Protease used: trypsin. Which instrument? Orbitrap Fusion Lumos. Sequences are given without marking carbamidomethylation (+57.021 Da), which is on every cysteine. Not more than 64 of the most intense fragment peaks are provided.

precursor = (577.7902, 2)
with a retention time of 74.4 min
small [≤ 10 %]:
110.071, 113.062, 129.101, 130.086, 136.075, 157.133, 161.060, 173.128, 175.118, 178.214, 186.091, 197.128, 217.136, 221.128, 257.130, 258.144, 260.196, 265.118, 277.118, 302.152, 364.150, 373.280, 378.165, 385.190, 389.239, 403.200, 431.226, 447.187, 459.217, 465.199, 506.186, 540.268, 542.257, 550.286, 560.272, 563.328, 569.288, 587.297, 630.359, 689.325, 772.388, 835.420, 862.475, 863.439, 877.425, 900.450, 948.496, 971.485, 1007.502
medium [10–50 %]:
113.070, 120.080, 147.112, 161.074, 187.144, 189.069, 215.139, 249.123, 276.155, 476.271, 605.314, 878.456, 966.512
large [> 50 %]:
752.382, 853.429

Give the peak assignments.
y1 +K = 147.112; y2 +E = 276.155; y3 +I = 389.239; y4 +S = 476.271; y5 +E = 605.314; y6 +F = 752.382; y7 +T = 853.429; y8 +I = 966.512; b2 +GM = 189.069; b3 +I = 302.152; b4 +T = 403.200; y1-H2O = 129.101; y1-NH3 = 130.086; y2-H2O = 258.144; y5-H2O = 587.297; y7-H2O = 835.420; y8-H2O = 948.496; b4-H2O = 385.190; a2 = 161.074; int(IT-CO) = 187.144; int(IT-H2O) = 197.128; int(IT) = 215.139; int(TF-CO) = 221.128; int(TF) = 249.123; int(FE) = 277.118; int(FES) = 364.150; int(TFE) = 378.165; int(TFES) = 465.199; immonium F = 120.080

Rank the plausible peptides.
1. GMITFESIEK [99%]